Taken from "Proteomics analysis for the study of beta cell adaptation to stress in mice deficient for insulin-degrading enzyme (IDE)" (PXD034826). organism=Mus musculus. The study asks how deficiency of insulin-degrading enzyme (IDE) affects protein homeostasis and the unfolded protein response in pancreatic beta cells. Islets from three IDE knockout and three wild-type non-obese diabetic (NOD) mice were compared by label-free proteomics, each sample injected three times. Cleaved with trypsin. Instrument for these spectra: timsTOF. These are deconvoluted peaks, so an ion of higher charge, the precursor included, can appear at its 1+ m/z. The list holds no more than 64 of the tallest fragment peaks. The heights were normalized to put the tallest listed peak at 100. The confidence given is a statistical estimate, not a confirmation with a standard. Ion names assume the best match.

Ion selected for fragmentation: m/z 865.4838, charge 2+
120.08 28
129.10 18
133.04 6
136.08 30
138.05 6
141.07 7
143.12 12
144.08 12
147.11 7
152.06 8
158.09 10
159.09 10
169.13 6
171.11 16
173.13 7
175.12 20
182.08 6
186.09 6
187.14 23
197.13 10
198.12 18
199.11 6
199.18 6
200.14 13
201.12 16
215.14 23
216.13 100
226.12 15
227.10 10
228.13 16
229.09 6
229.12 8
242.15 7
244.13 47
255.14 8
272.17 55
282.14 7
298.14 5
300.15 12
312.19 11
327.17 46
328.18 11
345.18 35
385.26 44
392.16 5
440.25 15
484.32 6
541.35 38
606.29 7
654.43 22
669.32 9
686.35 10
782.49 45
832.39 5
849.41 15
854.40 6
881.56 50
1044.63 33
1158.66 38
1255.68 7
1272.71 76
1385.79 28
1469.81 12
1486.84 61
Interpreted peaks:
  175.12 y1 +R
  272.17 y2 +P
  385.26 y3 +L
  484.32 y4 +V
  541.35 y5 +G
  654.43 y6 +L
  782.49 y7 +Q
  881.56 y8 +V
  1044.63 y9 +Y
  1158.66 y10 +N
  1272.71 y11 +N
  1385.79 y12 +L
  1486.84 y13 +T
  244.13 b2 +[+57.0215]-SV
  345.18 b3 +T
  686.35 b6 +LNN
  849.41 b7 +Y
  158.09 y1-NH3
  255.14 y2-NH3
  1255.68 y11-NH3
  1469.81 y13-NH3
  226.12 b2-H2O
  327.17 b3-H2O
  440.25 b4-H2O
  669.32 b6-NH3
  832.39 b7-NH3
  216.13 a2
  143.12 int(LG-CO)
  171.11 int(LG)
  173.13 int(VT-CO)
  187.14 int(TL-CO)
  197.13 int(TL-H2O)
  200.14 int(LN-CO)
  201.12 int(VT)
  215.14 int(TL)
  228.13 int(LN)
  229.09 int(NN)
  242.15 int(QL)
  392.16 int(NNY)
  136.08 Imm-Y
Peptide call: [+57.0215]-SVTLNNYVQLGVLPR
Confidence in the match: moderate
Neutral mass: 1728.953 Da